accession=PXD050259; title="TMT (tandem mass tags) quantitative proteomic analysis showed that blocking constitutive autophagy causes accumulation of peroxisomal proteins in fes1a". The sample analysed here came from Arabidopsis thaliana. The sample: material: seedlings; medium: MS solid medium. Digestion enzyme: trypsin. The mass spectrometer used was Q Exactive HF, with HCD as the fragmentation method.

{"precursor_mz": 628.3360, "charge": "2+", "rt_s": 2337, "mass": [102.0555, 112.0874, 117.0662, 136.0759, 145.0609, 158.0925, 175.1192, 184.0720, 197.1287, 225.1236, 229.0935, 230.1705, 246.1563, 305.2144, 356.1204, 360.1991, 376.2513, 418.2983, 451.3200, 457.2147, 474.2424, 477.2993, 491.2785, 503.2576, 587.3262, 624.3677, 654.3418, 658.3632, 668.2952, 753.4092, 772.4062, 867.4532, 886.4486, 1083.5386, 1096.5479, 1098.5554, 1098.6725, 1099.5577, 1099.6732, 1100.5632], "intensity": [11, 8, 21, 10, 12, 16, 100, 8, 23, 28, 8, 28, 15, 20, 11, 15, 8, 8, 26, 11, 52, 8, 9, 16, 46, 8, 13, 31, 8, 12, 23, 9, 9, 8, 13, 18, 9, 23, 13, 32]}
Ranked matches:
1. (tmtpro)-ATFENVDR: 99%
Mods: a TMTpro tag on the N-terminus; Molecular formula: C48[13C]7H87N13[15N]2O18; Monoisotopic mass: 1254.6529 Da; Precursor mass error: +3.6 ppm; Bonds covered: 6 of 7; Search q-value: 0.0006
Assignments: {"102.0555": "Imm-E", "112.0874": "Imm-R-NH3", "158.0925": "y1-NH3", "175.1192": "y1", "305.2144": "cleaved tag", "376.2513": "b1", "477.2993": "b2", "503.2576": "y4", "624.3677": "b3", "753.4092": "b4", "867.4532": "b5"}